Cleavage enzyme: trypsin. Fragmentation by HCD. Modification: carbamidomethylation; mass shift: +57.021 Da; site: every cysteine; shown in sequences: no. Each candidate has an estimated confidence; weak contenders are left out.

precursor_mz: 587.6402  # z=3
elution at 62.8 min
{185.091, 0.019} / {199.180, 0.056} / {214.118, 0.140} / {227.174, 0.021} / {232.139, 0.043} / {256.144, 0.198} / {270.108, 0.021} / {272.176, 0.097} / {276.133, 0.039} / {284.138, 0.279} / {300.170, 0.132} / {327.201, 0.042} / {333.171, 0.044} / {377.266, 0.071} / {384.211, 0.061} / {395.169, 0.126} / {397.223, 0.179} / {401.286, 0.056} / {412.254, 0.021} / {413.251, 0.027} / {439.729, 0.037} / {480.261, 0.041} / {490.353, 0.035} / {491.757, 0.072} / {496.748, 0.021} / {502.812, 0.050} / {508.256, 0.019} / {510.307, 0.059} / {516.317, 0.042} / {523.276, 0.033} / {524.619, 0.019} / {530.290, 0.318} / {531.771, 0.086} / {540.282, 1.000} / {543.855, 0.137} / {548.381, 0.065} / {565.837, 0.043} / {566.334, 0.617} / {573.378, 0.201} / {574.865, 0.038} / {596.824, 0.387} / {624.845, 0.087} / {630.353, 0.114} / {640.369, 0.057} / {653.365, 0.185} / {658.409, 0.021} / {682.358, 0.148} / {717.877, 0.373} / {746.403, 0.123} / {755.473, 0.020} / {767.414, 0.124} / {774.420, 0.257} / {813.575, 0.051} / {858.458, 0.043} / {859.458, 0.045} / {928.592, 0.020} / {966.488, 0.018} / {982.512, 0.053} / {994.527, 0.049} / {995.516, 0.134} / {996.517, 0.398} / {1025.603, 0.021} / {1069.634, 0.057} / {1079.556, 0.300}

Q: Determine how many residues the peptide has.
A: 14 amino acid residues.

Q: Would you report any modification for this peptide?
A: Yes, specifically carbamylation on the N-terminus.

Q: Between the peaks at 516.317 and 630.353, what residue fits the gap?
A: That is a gap of 114.036, so it matches asparagine (N) (residue mass 114.043).

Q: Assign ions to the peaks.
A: {"y9++": 540.282, "y10++": 596.824, "y13+++": 530.290, "y9": 1079.556, "y11++": 653.365, "internal PWL": 397.223, "b5": 682.358, "y6": 767.414, "y12++": 746.403, "y5": 630.353, "y9-NH3++": 531.771, "y8++": 491.757, "y6++": 384.211, "internal PWLL": 510.307, "y3": 401.286, "y8": 982.512, "y4": 516.317, "y7-NH3++": 439.729, "internal WLL": 413.251, "b2": 270.108}

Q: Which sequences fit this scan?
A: [Carbamyl]-EPWLLPSQHNDIIR
Estimated confidence: 99%
Alternative assignments: none in contention